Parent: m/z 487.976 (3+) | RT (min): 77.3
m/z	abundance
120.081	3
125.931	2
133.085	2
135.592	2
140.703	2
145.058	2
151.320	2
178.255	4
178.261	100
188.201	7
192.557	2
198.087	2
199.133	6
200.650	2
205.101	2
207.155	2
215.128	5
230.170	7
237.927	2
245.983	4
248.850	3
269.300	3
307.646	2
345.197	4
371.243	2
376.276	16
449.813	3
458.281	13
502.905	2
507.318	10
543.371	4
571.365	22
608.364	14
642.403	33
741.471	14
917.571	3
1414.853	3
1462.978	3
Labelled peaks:
230.170  tag ion
345.197  b1+
376.276  y1+
458.281  b2+
507.318  y2+
543.371  a3+
571.365  b3+
608.364  y3+
642.403  b4+
741.471  b5+
Hits:
  [+229.1629]-DILAVLTMK[+229.1629]: 0.99
PTMs: a TMT 6/10/11-plex tag on the N-terminus and a TMT 6/10/11-plex tag on K9
Elemental formula: C61[13C]8H122N12[15N]2O17S
Monoisotopic mass: 1460.9042 Da
Matched intensity: 43%
Backbone bonds with an ion: 8 of 8
Protein match: Heat shock 70 kDa protein 14 (Hspa14, A0A8C2LPY7)
Location: 475-483
Species: Cricetulus griseus
Observed mass: 1460.906 Da
Residues the ladder does not order: none

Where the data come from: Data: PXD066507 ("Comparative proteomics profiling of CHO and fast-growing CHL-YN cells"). Sample from Cricetulus griseus. Digestion of the proteins employed trypsin. The fragmentation method was HCD, and the measurements were made on Orbitrap Fusion Lumos.